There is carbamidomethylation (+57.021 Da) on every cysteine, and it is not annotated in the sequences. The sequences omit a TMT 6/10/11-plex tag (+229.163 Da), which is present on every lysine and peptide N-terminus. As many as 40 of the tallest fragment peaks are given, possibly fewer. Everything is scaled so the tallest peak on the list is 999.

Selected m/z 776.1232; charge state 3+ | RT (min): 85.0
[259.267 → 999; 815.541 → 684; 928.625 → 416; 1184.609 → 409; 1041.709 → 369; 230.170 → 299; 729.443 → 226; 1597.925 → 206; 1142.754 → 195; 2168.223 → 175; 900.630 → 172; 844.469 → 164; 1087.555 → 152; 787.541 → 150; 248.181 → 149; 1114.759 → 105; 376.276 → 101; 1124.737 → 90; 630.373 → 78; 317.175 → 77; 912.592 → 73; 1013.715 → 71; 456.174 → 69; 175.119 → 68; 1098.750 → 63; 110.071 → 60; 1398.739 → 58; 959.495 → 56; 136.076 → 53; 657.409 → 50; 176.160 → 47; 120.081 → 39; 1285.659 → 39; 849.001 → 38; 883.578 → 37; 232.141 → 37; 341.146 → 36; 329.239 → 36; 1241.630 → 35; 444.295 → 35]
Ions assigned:
175.119  y1 +R
232.141  y2 +G
444.295  y4 +VI
630.373  y5 +W
729.443  y6 +V
844.469  y7 +D
959.495  y8 +N[Deamidated]
1087.555  y10 +GA
1184.609  y11 +P
1285.659  y12 +T
1398.739  y13 +L
329.239  b1 +V
815.541  b3 +KE
928.625  b4 +I
1041.709  b5 +L
1142.754  b6 +T
1597.925  b11
849.001  b12^2 +V
1124.737  b6-H2O
787.541  a3
900.630  a4
1013.715  a5
1114.759  a6
341.146  int(PGAN[Deamidated])
456.174  int(PGAN[Deamidated]D)
230.170  intact tag
Candidates, best first:
1. VKEILTPGAN[Deamidated]DVWVIGR 99%
Modified residues: deamidation on N10 | Chemical formula: C101[13C]8H178N24[15N]2O29 | Calculated mass: 2325.3462 Da | Precursor mass error: +0.7 ppm | Explained intensity: 68% | Bonds covered: 13 of 16 | Source protein: Ribosome maturation factor RimM (rimM, O31740) | Observed mass: 2325.348 Da | Residues whose order the peaks leave open: K2-E3, G8-A9, V14-I15

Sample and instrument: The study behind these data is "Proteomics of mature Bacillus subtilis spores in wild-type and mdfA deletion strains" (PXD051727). The sample material stems from Bacillus subtilis PY79. Cleavage enzyme: trypsin. The mass spectrometer used for acquisition was Orbitrap Fusion.